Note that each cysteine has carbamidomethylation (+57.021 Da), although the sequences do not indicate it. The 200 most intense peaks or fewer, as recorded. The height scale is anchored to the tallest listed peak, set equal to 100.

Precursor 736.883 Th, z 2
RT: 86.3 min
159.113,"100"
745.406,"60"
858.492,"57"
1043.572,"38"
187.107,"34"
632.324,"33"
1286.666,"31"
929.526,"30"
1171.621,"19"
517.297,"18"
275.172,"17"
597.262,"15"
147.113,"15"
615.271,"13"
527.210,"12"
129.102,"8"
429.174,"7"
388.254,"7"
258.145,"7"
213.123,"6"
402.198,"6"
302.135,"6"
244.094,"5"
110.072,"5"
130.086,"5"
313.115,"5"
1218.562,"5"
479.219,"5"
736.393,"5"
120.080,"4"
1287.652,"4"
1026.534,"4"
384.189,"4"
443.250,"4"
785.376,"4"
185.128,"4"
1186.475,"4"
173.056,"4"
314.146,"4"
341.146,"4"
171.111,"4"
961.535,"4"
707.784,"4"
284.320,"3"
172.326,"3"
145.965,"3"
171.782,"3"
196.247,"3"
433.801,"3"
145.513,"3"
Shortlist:
- SVDGANAILDELQK	almost certain, 99%
Chemical formula: C62H105N17O24; Theoretical neutral mass: 1471.7518 Da; Matched intensity: 84%; Cleavages seen: 11 of 13; Protein: Putative ABC transporter substrate-binding lipoprotein YhfQ (yhfQ, C0SP94); Precursor neutral mass: 1471.751 Da; Stretches of unproven order: S1-V2, G4-A5
Peak assignments:
| m/z | ion |
|---|---|
| 129.10 | y1-H2O |
| 130.09 | y1-NH3 |
| 147.11 | y1 |
| 159.11 | a2 |
| 173.06 | DG internal |
| 185.13 | AI internal |
| 187.11 | b2 |
| 244.09 | DGA internal |
| 258.15 | y2-NH3 |
| 275.17 | y2 |
| 302.14 | b3 |
| 314.15 | GANA internal |
| 341.15 | b4-H2O |
| 388.25 | y3 |
| 517.30 | y4 |
| 527.21 | b6-NH3 |
| 597.26 | b7-H2O |
| 615.27 | b7 |
| 632.32 | y5 |
| 745.41 | y6 |
| 858.49 | y7 |
| 929.53 | y8 |
| 1026.53 | y9-NH3 |
| 1043.57 | y9 |
| 1171.62 | y11 |
| 1286.67 | y12 |

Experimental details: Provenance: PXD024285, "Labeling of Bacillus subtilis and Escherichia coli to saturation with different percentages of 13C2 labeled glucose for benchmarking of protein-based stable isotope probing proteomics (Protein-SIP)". Species in the dataset: Escherichia coli and Bacillus subtilis subsp. subtilis 6051-HGW. Conditions of this sample: strain: ATCC 6051; material: cells; medium: Bacillus minimal medium with glucose; treatment: glucose-2-13C labeling; dose: 0% 13C2 glucose (natural abundance). Digested with trypsin. Instrument = Q Exactive Plus; fragmentation = HCD.